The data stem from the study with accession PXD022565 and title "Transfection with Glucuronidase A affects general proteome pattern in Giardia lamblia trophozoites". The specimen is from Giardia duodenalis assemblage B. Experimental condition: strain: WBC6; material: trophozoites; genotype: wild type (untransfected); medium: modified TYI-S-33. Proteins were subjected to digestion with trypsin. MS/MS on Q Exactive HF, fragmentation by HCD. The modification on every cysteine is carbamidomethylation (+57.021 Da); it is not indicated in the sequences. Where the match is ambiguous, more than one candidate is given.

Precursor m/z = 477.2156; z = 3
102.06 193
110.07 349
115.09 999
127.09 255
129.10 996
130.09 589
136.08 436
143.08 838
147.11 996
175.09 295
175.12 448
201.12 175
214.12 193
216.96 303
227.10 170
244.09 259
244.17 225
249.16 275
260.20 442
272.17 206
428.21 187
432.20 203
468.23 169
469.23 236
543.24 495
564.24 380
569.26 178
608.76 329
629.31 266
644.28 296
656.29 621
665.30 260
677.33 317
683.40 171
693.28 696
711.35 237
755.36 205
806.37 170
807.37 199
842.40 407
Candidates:
#1 AAAMDQSVSHCPR, probability 99%
Mods: only the fixed ones; Intensity explained: 39%; Neutral mass: 1428.625 Da; Stretches of unproven order: D5-Q6
Fragment ions:
  175.12 y1 +R
  272.17 y2 +P
  432.20 y3 +C
  569.26 y4 +H
  656.29 y5 +S
  755.36 y6 +V
  842.40 y7 +S
  543.24 y9(2+) +DQ
  608.76 y10(2+) +M
  644.28 y11(2+) +A
  143.08 b2 +AA
  214.12 b3 +A
  115.09 a2
  110.07 Imm-H